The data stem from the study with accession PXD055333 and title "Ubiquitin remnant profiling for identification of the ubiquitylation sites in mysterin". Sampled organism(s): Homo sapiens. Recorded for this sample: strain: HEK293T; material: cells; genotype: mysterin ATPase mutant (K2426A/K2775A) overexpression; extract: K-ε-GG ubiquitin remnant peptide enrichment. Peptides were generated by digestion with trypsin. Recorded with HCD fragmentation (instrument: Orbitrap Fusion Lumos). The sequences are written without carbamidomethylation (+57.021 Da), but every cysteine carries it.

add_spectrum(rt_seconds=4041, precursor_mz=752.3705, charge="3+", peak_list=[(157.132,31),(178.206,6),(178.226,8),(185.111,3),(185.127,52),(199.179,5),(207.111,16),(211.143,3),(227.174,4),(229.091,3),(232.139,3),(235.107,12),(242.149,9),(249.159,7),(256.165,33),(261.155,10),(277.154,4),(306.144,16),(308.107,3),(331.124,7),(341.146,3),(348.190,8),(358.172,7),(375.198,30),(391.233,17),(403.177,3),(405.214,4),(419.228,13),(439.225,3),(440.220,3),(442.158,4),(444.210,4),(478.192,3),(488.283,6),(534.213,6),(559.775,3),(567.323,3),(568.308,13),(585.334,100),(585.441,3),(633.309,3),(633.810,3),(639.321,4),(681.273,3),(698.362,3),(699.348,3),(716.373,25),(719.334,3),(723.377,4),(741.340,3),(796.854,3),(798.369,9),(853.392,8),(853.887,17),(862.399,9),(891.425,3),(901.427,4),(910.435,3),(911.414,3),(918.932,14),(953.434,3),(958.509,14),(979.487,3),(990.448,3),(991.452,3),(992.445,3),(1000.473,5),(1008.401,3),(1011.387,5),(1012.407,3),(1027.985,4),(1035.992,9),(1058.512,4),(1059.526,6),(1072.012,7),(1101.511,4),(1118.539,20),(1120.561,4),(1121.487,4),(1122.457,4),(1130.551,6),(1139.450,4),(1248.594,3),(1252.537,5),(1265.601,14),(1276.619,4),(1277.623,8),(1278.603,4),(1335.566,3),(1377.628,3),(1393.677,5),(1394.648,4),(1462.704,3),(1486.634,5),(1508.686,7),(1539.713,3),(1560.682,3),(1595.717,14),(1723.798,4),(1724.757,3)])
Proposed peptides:
- IAAYLQSDQFCK(gg)MPINNK | 0.99
Modified residues: a diglycine remnant of ubiquitin on K12
Monoisotopic mass: 2254.0875 Da
Precursor mass error: +1.0 ppm
Bond coverage: 15 of 17
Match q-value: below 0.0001
Protein's organism: Homo sapiens
Observed mass: 2254.090 Da
Residues whose order the peaks leave open: I1-A2, N17-K18
Annotation: 157.132 is a2+ | 185.127 is b2+ | 207.111 is AY-CO internal | 211.143 is PI internal | 229.091 is NN internal | 235.107 is AY internal | 242.149 is LQ internal | 249.159 is YL-CO internal | 256.165 is b3+ | 261.155 is y2+ | 277.154 is YL internal | 306.144 is AAY internal | 308.107 is FC internal | 331.124 is QSD internal | 348.190 is AYL internal | 358.172 is y3-NH3+ | 375.198 is y3+ | 391.233 is a4+ | 403.177 is CK(gg) internal | 405.214 is YLQ internal | 419.228 is b4+ | 444.210 is LQSD internal | 478.192 is SDQF internal | 488.283 is y4+ | 534.213 is CK(gg)M internal | 559.775 is y8++ | 568.308 is y5-NH3+ | 585.334 is y5+ | 633.309 is y9++ | 633.810 is y9++ iso1 | 699.348 is y6-NH3+ | 716.373 is y6+ | 798.369 is y12++ | 853.392 is y13-H2O++ | 853.887 is y13-NH3++ | 862.399 is y13++ | 910.435 is y14-NH3++ | 918.932 is y14++ | 958.509 is y7+ | 991.452 is y15-H2O++ | 1000.473 is y15++ | 1035.992 is y16++ | 1101.511 is y8-NH3+ | 1118.539 is y8+ | 1248.594 is y9-NH3+ | 1265.601 is y9+ | 1393.677 is y10+ | 1508.686 is y11+ | 1539.713 is b12+ | 1595.717 is y12+ | 1723.798 is y13+